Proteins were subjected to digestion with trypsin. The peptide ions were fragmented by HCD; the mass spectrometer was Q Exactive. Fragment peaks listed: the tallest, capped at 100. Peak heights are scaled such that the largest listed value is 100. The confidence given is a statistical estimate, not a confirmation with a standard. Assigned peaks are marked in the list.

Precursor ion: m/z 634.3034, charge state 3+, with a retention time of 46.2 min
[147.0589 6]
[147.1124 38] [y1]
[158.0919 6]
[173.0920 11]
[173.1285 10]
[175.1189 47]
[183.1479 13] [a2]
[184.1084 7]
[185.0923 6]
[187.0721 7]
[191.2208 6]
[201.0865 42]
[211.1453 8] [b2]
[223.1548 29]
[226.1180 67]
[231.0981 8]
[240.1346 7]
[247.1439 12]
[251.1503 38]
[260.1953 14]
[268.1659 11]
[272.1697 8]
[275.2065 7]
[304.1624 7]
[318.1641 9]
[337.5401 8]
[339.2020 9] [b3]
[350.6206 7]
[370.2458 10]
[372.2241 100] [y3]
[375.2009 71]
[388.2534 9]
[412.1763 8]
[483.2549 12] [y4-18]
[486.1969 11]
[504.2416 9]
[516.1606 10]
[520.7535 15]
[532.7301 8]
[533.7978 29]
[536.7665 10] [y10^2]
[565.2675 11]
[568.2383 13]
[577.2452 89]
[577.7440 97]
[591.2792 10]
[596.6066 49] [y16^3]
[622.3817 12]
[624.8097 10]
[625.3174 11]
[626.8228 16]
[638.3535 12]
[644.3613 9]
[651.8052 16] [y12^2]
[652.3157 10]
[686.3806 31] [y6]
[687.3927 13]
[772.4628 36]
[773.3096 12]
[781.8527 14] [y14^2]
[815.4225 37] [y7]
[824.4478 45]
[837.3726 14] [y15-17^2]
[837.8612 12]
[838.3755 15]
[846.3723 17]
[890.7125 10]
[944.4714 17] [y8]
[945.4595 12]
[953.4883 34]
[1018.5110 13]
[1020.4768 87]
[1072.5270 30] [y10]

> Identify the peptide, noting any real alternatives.
LPQMETEGAEEGKEPQK
Estimated probability: 99%